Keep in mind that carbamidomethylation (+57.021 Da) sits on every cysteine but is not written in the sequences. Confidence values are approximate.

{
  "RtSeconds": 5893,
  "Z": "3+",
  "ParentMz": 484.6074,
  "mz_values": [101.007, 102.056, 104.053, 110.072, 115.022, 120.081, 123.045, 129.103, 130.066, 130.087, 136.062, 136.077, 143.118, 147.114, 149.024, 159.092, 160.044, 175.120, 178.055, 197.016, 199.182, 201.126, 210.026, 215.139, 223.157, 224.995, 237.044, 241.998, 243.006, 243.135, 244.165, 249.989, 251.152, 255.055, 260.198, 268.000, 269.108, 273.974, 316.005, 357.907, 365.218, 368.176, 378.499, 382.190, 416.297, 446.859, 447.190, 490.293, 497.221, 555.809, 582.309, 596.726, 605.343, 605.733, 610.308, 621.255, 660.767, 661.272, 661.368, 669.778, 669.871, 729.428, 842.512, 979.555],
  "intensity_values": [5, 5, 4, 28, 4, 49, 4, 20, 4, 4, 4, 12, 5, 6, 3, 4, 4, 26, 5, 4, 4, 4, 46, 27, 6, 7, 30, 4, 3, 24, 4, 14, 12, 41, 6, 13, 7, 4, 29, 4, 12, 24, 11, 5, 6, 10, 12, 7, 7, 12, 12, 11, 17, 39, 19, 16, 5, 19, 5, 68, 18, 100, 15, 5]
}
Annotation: 102.056 = Imm-E, 104.053 = Imm-M, 110.072 = Imm-H, 175.120 = y1, 215.139 = a2, 243.135 = b2, 365.218 = y6++, 368.176 = internal VMH, 382.190 = internal MHI, 416.297 = y3, 490.293 = y8++, 497.221 = internal EVMH, 555.809 = y9++, 582.309 = a5, 605.343 = y10++, 610.308 = b5, 669.871 = y11++, 729.428 = y6, 842.512 = y7, 979.555 = y8
Putative peptide: IEVMHIPTDKIR
Match confidence: 99%
Formula: C64H110N18O18S; Calculated monoisotopic mass: 1450.7966 Da; Error: +2.6 ppm; Explained intensity: 39%; Cleavages seen: 8 of 11; Neutral mass: 1450.800 Da

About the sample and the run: enzyme=trypsin. Spectra were acquired on Q Exactive.